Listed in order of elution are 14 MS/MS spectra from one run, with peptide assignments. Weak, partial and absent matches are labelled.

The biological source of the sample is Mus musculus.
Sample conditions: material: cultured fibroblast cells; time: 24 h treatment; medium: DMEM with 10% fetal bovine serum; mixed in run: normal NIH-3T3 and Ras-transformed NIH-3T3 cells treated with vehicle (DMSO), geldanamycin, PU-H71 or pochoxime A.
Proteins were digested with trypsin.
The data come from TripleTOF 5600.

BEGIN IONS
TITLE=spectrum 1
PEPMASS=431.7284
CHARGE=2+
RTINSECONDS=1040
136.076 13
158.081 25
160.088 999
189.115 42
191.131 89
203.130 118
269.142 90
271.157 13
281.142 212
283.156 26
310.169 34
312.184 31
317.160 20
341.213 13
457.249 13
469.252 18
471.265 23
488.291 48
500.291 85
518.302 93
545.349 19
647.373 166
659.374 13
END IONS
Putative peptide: unknown

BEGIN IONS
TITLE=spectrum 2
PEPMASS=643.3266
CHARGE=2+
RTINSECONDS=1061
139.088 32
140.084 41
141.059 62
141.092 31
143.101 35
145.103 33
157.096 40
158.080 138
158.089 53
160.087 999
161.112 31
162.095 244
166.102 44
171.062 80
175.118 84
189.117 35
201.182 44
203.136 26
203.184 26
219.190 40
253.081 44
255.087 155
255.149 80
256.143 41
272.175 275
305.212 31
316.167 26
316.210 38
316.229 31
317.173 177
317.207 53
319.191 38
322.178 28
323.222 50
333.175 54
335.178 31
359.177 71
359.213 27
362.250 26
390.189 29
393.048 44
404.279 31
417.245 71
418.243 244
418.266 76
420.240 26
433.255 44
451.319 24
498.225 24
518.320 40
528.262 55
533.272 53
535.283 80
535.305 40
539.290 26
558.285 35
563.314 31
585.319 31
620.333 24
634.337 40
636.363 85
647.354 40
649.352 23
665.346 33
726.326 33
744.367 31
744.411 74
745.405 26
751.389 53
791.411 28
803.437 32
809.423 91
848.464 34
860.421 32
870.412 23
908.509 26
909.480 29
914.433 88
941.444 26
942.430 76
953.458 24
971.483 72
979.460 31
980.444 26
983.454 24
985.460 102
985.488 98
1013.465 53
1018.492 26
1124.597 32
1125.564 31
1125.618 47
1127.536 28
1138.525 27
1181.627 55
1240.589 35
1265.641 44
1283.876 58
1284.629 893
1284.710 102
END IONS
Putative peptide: unknown

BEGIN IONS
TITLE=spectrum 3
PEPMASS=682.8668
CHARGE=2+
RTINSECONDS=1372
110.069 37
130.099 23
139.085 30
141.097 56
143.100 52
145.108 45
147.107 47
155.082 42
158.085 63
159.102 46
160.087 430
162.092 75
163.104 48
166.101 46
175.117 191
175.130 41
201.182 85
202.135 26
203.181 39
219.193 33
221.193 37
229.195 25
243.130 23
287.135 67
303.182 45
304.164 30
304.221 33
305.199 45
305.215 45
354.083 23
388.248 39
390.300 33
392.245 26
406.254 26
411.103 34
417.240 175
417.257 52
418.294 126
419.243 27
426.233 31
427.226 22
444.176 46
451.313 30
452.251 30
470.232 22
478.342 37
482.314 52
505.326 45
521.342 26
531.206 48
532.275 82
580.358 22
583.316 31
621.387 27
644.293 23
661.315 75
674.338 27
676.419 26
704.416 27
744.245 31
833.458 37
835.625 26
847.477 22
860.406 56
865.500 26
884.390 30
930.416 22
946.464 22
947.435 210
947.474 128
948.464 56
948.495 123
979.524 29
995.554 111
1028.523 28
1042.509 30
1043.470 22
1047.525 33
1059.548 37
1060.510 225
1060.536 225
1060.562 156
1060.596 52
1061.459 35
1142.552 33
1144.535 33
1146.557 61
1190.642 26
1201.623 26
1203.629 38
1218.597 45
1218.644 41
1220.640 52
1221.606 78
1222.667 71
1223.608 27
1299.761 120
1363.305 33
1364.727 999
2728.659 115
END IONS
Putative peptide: (itraq8)-LQTEGDLER, uncertain / (itraq8)-LQTGEDLER, outside chance
These differ by one swap of neighbours.
Peak labels for the first candidate:
ion	m/z
p+	1364.727
y8+	947.435
y1+	175.117
y3+	417.240
b1+	418.294
b6+	948.495
y4+	532.275
y2-NH3+	287.135
b5+	833.458
a1+	390.300
y2+	304.164
b8+	1190.642
y8-NH3+	930.416

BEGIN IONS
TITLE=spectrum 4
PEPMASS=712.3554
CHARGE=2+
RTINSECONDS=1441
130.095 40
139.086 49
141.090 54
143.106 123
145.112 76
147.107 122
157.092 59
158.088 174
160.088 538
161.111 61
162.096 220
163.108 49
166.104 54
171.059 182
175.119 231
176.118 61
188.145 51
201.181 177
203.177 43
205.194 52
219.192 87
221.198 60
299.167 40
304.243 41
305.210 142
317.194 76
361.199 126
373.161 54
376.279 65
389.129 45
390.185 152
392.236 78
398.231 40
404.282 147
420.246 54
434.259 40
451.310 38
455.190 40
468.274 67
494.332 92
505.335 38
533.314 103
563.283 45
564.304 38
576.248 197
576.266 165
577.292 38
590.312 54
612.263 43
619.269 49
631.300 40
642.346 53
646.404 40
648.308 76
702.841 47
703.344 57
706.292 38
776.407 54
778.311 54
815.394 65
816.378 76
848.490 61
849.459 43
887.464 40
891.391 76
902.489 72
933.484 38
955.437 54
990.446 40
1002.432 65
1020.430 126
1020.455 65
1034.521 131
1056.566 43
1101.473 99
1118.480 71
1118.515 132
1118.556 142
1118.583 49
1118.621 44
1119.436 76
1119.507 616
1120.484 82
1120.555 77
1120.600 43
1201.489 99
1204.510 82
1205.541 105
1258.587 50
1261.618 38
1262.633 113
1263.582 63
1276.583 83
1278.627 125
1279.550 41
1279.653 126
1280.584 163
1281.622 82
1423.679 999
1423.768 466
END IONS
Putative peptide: no confident match

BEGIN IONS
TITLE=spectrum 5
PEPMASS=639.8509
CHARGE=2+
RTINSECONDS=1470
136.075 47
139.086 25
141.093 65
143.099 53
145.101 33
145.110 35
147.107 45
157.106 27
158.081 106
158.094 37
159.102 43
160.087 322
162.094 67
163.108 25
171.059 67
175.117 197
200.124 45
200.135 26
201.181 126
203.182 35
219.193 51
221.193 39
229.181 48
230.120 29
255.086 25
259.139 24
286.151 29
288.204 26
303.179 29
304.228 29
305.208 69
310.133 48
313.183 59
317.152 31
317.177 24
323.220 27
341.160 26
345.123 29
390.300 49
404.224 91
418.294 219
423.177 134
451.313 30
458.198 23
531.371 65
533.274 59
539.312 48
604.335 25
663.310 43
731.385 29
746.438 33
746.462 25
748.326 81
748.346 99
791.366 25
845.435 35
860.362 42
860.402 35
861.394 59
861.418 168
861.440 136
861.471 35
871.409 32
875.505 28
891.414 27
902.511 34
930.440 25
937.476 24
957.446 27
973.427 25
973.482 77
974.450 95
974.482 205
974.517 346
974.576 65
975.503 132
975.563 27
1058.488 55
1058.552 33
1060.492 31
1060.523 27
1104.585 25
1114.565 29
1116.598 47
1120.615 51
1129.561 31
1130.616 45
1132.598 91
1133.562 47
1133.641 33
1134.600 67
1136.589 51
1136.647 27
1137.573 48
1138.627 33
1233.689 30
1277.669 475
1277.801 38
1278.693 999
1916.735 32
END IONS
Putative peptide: no reliable match

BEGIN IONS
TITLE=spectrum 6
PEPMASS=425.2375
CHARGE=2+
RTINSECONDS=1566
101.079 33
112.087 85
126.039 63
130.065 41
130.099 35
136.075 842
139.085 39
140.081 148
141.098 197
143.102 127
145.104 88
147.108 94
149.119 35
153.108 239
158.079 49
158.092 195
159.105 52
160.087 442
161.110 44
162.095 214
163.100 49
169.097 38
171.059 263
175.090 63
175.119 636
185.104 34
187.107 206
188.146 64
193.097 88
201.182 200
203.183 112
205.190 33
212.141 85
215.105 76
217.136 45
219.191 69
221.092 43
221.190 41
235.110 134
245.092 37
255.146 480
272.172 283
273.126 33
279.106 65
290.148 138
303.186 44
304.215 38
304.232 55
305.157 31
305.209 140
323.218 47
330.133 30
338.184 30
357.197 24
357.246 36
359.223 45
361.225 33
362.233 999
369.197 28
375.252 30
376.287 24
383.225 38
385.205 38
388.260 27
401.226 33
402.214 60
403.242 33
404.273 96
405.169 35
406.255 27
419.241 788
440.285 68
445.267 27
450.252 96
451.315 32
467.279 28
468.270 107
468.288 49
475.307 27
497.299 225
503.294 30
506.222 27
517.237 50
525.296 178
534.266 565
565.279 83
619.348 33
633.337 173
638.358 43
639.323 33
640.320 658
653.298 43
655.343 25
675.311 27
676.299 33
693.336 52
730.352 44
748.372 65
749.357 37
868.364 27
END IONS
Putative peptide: none found

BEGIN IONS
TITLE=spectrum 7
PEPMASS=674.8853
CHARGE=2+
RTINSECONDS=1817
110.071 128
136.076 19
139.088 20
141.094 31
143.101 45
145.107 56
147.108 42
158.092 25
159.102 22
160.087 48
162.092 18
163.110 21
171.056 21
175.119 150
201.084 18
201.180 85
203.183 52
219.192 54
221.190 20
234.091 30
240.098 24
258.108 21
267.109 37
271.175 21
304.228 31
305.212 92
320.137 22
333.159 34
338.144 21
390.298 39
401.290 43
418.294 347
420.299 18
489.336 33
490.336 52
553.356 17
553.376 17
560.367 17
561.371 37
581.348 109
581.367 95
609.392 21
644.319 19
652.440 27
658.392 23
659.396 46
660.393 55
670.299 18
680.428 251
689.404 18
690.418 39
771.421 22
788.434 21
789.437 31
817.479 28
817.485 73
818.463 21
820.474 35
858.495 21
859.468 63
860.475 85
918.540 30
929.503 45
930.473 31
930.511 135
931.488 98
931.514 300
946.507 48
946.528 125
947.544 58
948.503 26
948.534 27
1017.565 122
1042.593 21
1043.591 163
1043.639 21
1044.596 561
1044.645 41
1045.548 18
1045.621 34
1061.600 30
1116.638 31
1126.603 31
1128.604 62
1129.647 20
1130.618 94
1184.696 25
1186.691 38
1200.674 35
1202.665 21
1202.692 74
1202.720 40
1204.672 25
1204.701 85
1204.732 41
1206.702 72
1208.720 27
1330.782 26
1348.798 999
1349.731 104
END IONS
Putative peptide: no peptide assigned

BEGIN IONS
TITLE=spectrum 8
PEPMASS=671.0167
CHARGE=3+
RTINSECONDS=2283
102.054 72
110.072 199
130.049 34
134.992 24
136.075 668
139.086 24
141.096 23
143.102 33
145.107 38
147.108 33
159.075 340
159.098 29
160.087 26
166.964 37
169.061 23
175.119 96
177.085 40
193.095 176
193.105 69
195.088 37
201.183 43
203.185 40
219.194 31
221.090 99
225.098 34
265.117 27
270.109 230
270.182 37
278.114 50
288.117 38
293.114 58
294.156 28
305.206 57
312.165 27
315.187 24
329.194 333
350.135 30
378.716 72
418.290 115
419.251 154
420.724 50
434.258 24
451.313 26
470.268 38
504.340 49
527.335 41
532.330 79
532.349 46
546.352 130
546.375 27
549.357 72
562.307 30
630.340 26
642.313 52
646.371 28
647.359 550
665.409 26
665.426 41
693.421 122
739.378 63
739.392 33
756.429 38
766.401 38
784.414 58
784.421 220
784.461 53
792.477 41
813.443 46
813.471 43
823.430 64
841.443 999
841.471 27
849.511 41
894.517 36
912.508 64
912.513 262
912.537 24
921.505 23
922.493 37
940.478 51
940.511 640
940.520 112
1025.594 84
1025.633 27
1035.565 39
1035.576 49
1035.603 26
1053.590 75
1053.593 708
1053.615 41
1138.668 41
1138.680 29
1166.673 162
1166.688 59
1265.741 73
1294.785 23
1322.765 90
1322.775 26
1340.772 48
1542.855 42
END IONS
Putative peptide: unknown

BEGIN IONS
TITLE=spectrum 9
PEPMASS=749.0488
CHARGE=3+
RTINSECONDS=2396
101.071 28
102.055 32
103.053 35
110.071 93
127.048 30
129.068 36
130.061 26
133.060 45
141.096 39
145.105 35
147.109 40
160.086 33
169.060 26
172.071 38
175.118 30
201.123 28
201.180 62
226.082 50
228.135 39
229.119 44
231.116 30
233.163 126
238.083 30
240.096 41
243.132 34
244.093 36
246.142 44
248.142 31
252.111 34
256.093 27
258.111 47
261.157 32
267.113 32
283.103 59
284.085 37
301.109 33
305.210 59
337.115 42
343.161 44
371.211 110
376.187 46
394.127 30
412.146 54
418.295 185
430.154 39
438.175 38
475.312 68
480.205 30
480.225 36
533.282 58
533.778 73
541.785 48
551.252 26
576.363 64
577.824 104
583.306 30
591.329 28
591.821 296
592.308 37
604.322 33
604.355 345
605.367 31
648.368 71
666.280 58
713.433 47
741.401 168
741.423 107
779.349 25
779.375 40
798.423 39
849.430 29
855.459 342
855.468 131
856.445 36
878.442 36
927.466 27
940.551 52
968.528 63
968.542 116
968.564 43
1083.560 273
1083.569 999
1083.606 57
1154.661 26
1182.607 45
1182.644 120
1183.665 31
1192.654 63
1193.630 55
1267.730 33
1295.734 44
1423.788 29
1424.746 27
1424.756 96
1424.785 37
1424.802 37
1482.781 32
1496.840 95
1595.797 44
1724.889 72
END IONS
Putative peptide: unassigned

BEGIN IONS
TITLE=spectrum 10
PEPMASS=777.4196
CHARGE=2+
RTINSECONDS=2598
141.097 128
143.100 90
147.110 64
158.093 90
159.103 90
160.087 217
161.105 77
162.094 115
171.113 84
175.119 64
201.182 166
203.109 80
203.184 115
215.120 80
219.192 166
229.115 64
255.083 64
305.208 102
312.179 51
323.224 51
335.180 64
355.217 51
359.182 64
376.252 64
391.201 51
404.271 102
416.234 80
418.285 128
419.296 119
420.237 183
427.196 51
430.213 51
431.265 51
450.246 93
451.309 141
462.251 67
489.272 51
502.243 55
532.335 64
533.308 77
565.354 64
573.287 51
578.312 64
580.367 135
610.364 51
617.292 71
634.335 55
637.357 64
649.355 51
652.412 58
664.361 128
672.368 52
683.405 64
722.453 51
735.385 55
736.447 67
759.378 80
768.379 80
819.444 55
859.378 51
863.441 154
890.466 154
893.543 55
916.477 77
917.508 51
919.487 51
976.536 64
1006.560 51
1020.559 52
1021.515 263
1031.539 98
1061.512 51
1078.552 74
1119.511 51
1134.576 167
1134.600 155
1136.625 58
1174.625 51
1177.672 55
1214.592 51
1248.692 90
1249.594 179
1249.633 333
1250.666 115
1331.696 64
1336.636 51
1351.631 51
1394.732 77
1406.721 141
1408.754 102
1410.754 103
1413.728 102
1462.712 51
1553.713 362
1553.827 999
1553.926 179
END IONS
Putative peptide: (itraq8)-DLMAQIQAFGR, probable
Residues the ladder does not order: Q5-I6, A8-G10
Peak labels:
ion	m/z
p+	1553.827
y9+	1021.515
b1+	420.237
y10+	1134.600
b3+	664.361
whole tag	305.208
y4+	450.246
y1-NH3+	158.093
b6+	976.536
y1+	175.119
y5+	578.312
y7+	819.444

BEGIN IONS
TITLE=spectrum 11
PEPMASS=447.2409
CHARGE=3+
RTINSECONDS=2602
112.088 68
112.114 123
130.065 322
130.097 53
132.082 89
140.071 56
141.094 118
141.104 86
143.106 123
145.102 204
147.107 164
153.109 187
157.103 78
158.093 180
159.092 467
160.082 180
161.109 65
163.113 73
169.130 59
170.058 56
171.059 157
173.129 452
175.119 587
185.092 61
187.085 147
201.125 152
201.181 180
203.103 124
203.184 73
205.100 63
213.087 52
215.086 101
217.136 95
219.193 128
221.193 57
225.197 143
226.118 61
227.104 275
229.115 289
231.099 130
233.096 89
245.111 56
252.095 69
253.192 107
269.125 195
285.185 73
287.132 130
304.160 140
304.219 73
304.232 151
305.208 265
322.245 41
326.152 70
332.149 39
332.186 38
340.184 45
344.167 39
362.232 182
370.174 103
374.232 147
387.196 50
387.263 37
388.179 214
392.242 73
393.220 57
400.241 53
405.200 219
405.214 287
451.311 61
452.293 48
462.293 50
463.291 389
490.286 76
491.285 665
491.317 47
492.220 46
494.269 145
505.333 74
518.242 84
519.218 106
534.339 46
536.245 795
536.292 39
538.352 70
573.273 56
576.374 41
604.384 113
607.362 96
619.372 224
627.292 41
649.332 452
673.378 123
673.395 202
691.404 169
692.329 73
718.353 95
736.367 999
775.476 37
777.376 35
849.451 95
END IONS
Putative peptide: (ac)-K(itraq8)ESMTLER, outside chance
Peak labels:
ion	m/z
y6+	736.367
y1+	175.119
y5+	649.332
y1-NH3+	158.093
b3+	691.404
y2+	304.160
y2-NH3+	287.132
b3-H2O+	673.378
y6-H2O+	718.353
R-NH3 immonium	112.088
a2+	576.374

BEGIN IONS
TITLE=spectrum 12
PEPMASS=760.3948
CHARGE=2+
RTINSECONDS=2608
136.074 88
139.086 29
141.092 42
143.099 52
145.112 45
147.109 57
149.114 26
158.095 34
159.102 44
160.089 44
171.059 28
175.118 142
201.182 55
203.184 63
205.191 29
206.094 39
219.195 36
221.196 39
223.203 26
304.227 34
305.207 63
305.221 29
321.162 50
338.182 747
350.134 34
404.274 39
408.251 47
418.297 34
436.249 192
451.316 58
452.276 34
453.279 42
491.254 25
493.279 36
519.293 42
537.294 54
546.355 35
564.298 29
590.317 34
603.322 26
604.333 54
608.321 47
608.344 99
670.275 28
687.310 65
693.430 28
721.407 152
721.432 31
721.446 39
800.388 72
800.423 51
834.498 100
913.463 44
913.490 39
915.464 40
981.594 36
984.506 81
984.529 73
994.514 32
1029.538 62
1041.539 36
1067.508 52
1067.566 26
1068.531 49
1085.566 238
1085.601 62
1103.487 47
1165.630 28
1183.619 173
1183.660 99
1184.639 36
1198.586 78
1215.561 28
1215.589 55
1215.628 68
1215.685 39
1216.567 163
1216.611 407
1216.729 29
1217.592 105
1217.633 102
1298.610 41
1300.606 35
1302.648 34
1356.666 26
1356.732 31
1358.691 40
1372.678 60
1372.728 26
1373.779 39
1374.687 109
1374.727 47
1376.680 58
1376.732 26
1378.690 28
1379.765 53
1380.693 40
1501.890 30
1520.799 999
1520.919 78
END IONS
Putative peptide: unknown

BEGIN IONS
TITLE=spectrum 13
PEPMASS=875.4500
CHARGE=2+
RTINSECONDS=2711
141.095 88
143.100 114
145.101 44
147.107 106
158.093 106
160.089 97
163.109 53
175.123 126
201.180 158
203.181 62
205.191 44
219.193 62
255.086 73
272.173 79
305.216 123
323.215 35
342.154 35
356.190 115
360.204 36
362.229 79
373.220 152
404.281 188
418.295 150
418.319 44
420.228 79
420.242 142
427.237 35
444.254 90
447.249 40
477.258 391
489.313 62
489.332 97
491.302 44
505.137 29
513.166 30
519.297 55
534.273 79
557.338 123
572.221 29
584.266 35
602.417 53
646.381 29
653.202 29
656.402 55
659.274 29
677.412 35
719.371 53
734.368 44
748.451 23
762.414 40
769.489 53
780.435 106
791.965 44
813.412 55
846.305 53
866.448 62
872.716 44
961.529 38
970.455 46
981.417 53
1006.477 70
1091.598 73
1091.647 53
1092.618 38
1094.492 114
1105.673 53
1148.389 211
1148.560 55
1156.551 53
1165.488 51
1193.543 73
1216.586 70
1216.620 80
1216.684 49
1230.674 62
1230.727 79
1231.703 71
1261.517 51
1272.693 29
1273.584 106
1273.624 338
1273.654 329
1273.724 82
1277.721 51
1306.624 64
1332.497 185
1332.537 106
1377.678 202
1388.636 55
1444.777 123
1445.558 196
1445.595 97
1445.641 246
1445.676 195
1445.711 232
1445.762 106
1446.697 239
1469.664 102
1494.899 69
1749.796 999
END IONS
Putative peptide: none found

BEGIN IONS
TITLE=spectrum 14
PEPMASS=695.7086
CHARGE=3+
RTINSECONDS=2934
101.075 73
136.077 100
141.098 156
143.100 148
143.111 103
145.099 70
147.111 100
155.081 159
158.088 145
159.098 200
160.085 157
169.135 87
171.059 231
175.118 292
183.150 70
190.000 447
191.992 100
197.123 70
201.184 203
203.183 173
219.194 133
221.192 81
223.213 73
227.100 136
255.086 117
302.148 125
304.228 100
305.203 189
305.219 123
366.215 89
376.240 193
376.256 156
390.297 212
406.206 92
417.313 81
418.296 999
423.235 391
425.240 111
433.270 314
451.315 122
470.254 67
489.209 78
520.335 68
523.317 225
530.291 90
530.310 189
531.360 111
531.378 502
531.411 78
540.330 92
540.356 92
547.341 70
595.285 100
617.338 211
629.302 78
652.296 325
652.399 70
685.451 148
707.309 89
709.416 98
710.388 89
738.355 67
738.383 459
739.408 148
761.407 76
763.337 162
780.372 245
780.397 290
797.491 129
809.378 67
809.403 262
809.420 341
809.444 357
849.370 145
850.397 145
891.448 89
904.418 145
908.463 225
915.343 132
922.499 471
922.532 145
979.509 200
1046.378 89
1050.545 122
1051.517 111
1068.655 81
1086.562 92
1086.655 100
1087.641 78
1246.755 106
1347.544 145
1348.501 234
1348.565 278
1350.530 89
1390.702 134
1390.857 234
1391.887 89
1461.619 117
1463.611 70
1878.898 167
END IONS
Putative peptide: no confident match